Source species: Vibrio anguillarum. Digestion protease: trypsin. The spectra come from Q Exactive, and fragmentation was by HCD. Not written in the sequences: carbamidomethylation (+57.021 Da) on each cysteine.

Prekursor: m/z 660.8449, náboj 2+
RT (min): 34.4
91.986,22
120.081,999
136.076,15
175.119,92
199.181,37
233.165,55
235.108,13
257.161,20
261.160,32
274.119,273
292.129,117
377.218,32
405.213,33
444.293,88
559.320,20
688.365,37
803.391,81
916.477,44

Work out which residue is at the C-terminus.
R, arginine.

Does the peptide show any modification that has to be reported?
No.

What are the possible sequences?
1. GSFLIDEDGLVR - 99%

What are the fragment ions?
175.119: y1; 444.293: y4; 559.320: y5; 688.365: y6; 803.391: y7; 916.477: y8; 292.129: b3; 405.213: b4; 257.161: y2-NH3; 274.119: b3-H2O; 377.218: a4; 233.165: int. FL-CO; 235.108: int. SF; 261.160: int. FL; 120.081: immonium F

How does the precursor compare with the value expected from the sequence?
Calculated m/z: 660.8433; error: +2.4 ppm.